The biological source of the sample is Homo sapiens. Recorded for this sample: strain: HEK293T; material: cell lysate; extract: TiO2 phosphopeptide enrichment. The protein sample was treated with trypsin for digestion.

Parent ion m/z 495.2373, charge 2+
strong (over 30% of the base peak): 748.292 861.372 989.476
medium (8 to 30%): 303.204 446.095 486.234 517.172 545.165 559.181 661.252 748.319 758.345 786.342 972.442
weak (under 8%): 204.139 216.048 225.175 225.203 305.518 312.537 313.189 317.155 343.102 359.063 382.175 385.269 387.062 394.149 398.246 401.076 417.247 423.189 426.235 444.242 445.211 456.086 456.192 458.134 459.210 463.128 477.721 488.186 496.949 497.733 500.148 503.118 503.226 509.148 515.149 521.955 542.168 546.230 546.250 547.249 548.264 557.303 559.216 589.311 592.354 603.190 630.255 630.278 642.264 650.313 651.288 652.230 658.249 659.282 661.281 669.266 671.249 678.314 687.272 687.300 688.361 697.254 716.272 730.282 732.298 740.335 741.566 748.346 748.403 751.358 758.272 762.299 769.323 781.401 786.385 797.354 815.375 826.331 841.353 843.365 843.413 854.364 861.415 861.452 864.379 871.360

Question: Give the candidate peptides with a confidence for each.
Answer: KLSDY(ph)VGK (0.99)

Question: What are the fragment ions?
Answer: 303.204 = y(3); 426.235 = b(4)-H2O; 444.242 = b(4); 446.095 = SDY(ph) internal; 458.134 = DY(ph)V internal; 486.234 = parent-H2O 2+; 515.149 = DY(ph)VG internal; 545.165 = SDY(ph)V internal; 546.230 = y(4); 559.181 = LSDY(ph) internal; 659.282 = a(5); 661.252 = y(5); 669.266 = b(5)-H2O; 687.272 = b(5); 730.282 = y(6)-H2O; 748.292 = y(6); 758.345 = a(6); 769.323 = b(6)-NH3; 786.342 = b(6); 826.331 = b(7)-NH3; 843.365 = b(7); 861.372 = y(7)

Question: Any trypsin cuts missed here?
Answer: Cleavage did not occur after K1; the total is 1.

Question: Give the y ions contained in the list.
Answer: y3, y4, y5, y6 and y7.